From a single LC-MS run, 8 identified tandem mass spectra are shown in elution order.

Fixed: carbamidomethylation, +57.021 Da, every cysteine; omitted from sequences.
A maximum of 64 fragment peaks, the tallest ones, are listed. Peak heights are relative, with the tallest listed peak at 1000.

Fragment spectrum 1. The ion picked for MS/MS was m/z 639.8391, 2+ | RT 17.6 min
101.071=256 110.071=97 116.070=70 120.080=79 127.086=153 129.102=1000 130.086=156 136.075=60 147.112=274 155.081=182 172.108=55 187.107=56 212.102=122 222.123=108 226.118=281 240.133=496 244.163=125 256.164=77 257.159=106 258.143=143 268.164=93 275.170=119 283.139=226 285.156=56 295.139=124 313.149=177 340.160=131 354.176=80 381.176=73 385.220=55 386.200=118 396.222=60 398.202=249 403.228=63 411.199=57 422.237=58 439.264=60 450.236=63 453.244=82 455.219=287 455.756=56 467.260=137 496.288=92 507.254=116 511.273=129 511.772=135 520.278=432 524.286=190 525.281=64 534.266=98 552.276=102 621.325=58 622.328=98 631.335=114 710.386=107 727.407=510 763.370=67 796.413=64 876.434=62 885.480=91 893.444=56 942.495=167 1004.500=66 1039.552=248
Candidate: (pyro)-QKPGGTPNLQQK
How sure: near certain, 99%
Observed mass: 1277.664 Da
Assignments: 147.112 (y1) | 275.170 (y2) | 403.228 (y3) | 727.407 (y6) | 885.480 (y8) | 942.495 (y9) | 1039.552 (y10) | 520.278 (y10++) | 240.133 (b2) | 552.276 (b6) | 763.370 (b8) | 129.102 (y1-H2O) | 130.086 (y1-NH3) | 257.159 (y2-H2O) | 258.143 (y2-NH3) | 385.220 (y3-H2O) | 386.200 (y3-NH3) | 710.386 (y6-NH3) | 511.273 (y10-H2O++) | 222.123 (b2-H2O) | 534.266 (b6-H2O) | 212.102 (int. PGG) | 295.139 (int. TPN-H2O) | 313.149 (int. TPN) | 453.244 (int. PNLQ) | 101.071 (imm Q) | 511.772 (y10-H2O++ M+1)

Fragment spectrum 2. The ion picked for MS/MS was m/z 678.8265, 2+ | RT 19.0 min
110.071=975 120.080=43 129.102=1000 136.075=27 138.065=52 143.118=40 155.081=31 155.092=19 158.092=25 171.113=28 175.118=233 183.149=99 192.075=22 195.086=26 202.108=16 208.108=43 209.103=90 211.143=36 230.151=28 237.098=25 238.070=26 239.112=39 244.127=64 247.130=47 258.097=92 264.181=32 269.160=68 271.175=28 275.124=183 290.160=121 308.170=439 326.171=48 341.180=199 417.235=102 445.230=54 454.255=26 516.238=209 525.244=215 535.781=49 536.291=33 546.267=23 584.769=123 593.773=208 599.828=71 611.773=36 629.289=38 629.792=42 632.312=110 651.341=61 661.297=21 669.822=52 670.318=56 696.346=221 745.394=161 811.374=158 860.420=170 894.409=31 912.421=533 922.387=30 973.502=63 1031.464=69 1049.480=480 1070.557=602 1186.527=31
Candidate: VAHHTDCTFIR
How sure: near certain, 99%
Observed mass: 1355.638 Da
Assignments: 175.118 (y1) | 696.346 (y5) | 811.374 (y6) | 912.421 (y7) | 1049.480 (y8) | 525.244 (y8++) | 1186.527 (y9) | 593.773 (y9++) | 629.289 (y10++) | 171.113 (b2) | 308.170 (b3) | 445.230 (b4) | 661.297 (b6) | 922.387 (b8) | 158.092 (y1-NH3) | 271.175 (y2-NH3) | 894.409 (y7-H2O) | 1031.464 (y8-H2O) | 516.238 (y8-H2O++) | 584.769 (y9-H2O++) | 290.160 (b3-H2O) | 143.118 (a2) | 417.235 (a4) | 669.822 (parent-H2O++) | 670.318 (parent-NH3++) | 209.103 (int. AH) | 239.112 (int. HT) | 247.130 (int. HH-CO) | 275.124 (int. HH) | 110.071 (imm H) | 120.080 (imm F) | 629.792 (y10++ M+1)
Probable second peptide in the scan: GTKPIDLGNGQTR/2 at m/z 678.86, with 632.312 (y6) | 745.394 (y7) | 860.420 (y8) | 973.502 (y9) | 1070.557 (y10)

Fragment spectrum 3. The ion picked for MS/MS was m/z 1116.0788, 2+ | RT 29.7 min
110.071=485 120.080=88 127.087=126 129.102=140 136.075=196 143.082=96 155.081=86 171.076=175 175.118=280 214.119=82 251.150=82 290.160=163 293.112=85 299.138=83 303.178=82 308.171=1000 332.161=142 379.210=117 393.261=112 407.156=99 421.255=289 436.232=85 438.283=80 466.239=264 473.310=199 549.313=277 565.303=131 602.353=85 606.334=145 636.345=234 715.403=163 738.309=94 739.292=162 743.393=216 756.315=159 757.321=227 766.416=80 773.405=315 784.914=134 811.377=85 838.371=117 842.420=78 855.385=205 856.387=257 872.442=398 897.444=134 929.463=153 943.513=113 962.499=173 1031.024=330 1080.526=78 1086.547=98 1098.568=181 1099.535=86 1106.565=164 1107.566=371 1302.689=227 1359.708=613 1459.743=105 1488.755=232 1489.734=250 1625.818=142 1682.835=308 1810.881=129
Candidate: AVHLQGHEGPVYAVHAVYQR
How sure: near certain, 99%
Observed mass: 2230.143 Da
Assignments: 175.118 (y1) | 303.178 (y2) | 466.239 (y3) | 565.303 (y4) | 636.345 (y5) | 773.405 (y6) | 943.513 (y8) | 1106.565 (y9) | 1302.689 (y11) | 1359.708 (y12) | 1488.755 (y13) | 1625.818 (y14) | 1682.835 (y15) | 1810.881 (y16) | 962.499 (y17++) | 1031.024 (y18++) | 308.171 (b3) | 421.255 (b4) | 549.313 (b5) | 606.334 (b6) | 743.393 (b7) | 872.442 (b8) | 929.463 (b9) | 897.444 (y16-NH3++) | 290.160 (b3-H2O) | 393.261 (a4) | 715.403 (a7) | 1107.566 (parent-NH3++) | 127.087 (int. GP-CO) | 155.081 (int. GP) | 251.150 (int. HL) | 379.210 (int. HLQ) | 436.232 (int. HLQG) | 110.071 (imm H) | 136.075 (imm Y)

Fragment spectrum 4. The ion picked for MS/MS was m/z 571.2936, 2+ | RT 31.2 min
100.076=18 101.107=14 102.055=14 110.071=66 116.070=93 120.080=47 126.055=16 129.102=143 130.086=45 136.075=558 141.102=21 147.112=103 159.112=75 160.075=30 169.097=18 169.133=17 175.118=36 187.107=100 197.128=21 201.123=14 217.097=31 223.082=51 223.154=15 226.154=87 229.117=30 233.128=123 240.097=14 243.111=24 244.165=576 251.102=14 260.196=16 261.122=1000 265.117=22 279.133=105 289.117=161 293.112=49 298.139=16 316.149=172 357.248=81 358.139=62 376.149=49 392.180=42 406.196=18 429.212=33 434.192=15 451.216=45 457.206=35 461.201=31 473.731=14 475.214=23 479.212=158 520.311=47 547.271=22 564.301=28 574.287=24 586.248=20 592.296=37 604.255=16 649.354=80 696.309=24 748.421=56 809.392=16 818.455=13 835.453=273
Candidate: (ac)-TYSVEYLPK
How sure: near certain, 99%
Observed mass: 1140.573 Da
Assignments: 147.112 (y1) | 244.165 (y2) | 357.248 (y3) | 520.311 (y4) | 649.354 (y5) | 748.421 (y6) | 835.453 (y7) | 129.102 (y1-H2O) | 130.086 (y1-NH3) | 226.154 (y2-H2O) | 289.117 (b2-H2O) | 376.149 (b3-H2O) | 475.214 (b4-H2O) | 604.255 (b5-H2O) | 116.070 (a1) | 279.133 (a2) | 159.112 (int. SV-CO) | 169.097 (int. SV-H2O) | 187.107 (int. SV) | 201.123 (int. VE-CO) | 229.117 (int. VE) | 251.102 (int. YS) | 265.117 (int. EY-CO) | 293.112 (int. EY) | 298.139 (int. SVE-H2O) | 316.149 (int. SVE) | 392.180 (int. VEY) | 406.196 (int. EYL) | 479.212 (int. YSVE) | 101.107 (imm K) | 102.055 (imm E) | 136.075 (imm Y)

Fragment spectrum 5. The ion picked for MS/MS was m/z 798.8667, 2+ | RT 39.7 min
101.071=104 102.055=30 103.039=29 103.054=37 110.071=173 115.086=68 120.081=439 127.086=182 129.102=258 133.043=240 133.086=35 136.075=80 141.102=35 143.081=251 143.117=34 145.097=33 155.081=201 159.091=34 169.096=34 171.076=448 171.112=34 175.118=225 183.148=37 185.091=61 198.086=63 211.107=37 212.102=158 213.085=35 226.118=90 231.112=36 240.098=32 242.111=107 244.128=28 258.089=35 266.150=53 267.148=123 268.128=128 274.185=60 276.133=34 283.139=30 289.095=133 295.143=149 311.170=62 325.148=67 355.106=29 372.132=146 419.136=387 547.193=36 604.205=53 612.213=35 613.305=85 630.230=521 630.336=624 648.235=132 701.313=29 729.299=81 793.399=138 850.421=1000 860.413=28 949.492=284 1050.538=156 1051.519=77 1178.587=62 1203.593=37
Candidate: (pyro)-QFCQTVGYPCVVR
How sure: near certain, 99%
Observed mass: 1595.719 Da
Assignments: 175.118 (y1) | 274.185 (y2) | 630.336 (y5) | 793.399 (y6) | 850.421 (y7) | 949.492 (y8) | 1050.538 (y9) | 1178.587 (y10) | 419.136 (b3) | 547.193 (b4) | 648.235 (b5) | 613.305 (y5-NH3) | 630.230 (b5-H2O) | 729.299 (b6-H2O) | 231.112 (a2) | 258.089 (int. PC) | 289.095 (int. CQ) | 101.071 (imm Q) | 120.081 (imm F) | 133.043 (imm C(cam)) | 136.075 (imm Y)

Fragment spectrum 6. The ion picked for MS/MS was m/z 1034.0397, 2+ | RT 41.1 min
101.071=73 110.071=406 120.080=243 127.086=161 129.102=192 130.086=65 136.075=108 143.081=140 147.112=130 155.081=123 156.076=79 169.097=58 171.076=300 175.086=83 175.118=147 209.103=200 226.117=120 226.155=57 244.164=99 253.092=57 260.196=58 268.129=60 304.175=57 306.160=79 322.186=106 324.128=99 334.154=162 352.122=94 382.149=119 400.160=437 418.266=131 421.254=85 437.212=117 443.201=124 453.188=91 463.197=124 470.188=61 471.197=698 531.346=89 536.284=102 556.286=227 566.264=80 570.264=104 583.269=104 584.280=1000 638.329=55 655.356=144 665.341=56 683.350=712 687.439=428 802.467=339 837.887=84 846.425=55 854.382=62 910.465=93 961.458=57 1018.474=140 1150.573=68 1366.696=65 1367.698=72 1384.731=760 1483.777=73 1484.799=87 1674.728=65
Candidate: FDHALVPEENIN(deam)GVISALK
How sure: near certain, 99%
Observed mass: 2066.065 Da
Assignments: 147.112 (y1) | 260.196 (y2) | 418.266 (y4) | 531.346 (y5) | 687.439 (y7) | 802.467 (y8) | 1384.731 (y13) | 400.160 (b3) | 471.197 (b4) | 584.280 (b5) | 683.350 (b6) | 129.102 (y1-H2O) | 130.086 (y1-NH3) | 1367.698 (y13-NH3) | 382.149 (b3-H2O) | 453.188 (b4-H2O) | 566.264 (b5-H2O) | 665.341 (b6-H2O) | 443.201 (a4) | 556.286 (a5) | 655.356 (a6) | 209.103 (int. HA) | 253.092 (int. DH) | 322.186 (int. HAL) | 324.128 (int. DHA) | 421.254 (int. HALV) | 437.212 (int. DHAL) | 470.188 (int. PEEN) | 583.269 (int. PEENI) | 110.071 (imm H) | 120.080 (imm F)

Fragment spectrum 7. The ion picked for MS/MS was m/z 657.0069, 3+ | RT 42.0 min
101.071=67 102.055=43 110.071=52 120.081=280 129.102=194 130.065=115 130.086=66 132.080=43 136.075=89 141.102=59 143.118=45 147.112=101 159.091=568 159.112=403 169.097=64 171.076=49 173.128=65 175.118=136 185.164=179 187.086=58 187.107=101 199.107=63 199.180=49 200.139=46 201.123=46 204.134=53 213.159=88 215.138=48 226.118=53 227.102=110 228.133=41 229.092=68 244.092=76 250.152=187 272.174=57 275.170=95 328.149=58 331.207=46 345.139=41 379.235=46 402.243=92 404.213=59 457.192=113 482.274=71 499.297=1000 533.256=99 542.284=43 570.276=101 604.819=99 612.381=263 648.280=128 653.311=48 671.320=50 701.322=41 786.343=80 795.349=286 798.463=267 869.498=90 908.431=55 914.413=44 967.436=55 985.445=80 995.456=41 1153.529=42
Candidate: SVPETELTDQAWLPAGVR
How sure: very likely, 90%
Observed mass: 1967.999 Da
Assignments: 175.118 (y1) | 331.207 (y3) | 402.243 (y4) | 499.297 (y5) | 250.152 (y5++) | 612.381 (y6) | 798.463 (y7) | 869.498 (y8) | 187.107 (b2) | 482.274 (y5-NH3) | 169.097 (b2-H2O) | 1153.529 (b11-H2O) | 159.112 (a2) | 199.107 (int. PE-CO) | 215.138 (int. LT) | 226.118 (int. PAG) | 227.102 (int. PE) | 228.133 (int. AGV) | 244.092 (int. DQ) | 328.149 (int. PET) | 345.139 (int. TDQ) | 457.192 (int. PETE) | 570.276 (int. PETEL) | 671.320 (int. PETELT) | 101.071 (imm Q) | 102.055 (imm E) | 159.091 (imm W)

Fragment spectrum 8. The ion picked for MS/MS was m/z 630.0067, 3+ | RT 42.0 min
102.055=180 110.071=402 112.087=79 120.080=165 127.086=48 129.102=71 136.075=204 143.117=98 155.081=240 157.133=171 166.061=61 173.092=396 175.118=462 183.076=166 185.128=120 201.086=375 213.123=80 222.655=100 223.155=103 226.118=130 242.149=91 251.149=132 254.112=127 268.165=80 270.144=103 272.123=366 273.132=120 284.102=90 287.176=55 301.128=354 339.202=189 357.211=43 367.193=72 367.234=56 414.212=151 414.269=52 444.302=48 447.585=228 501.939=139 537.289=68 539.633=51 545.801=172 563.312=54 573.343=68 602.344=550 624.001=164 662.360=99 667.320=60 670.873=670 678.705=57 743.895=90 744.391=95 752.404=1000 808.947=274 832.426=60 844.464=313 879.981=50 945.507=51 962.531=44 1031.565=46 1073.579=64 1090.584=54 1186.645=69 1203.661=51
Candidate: EAAIYHLQLFEELRR
How sure: near certain, 99%
Observed mass: 1886.998 Da
Assignments: 175.118 (y1) | 444.302 (y3) | 222.655 (y3++) | 573.343 (y4) | 287.176 (y4++) | 962.531 (y7) | 545.801 (y8++) | 602.344 (y9++) | 670.873 (y10++) | 752.404 (y11++) | 808.947 (y12++) | 539.633 (y12+++) | 844.464 (y13++) | 563.312 (y13+++) | 879.981 (y14++) | 201.086 (b2) | 272.123 (b3) | 832.426 (y6-NH3) | 945.507 (y7-NH3) | 1073.579 (y8-NH3) | 537.289 (y8-NH3++) | 662.360 (y10-NH3++) | 743.895 (y11-NH3++) | 183.076 (b2-H2O) | 254.112 (b3-H2O) | 367.193 (b4-H2O) | 667.320 (b6-H2O) | 102.055 (a1) | 173.092 (a2) | 624.001 (parent-H2O+++) | 157.133 (int. AI-CO) | 185.128 (int. AI) | 223.155 (int. HL-CO) | 242.149 (int. LQ) | 251.149 (int. HL) | 273.132 (int. YH-CO) | 301.128 (int. YH) | 414.212 (int. IYH) | 110.071 (imm H) | 112.087 (imm R-NH3) | 120.080 (imm F) | 136.075 (imm Y) | 744.391 (y11-NH3++ M+1)

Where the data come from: Sampled organism(s): Homo sapiens. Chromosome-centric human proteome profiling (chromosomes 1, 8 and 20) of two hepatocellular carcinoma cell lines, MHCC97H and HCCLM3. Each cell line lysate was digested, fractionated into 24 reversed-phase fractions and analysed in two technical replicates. Conditions of this sample: run type: fraction series; strain: MHCC97H; material: cells; health: hepatocellular carcinoma; method: Q Exactive, data-dependent LC-MS/MS. The fragments were produced by HCD.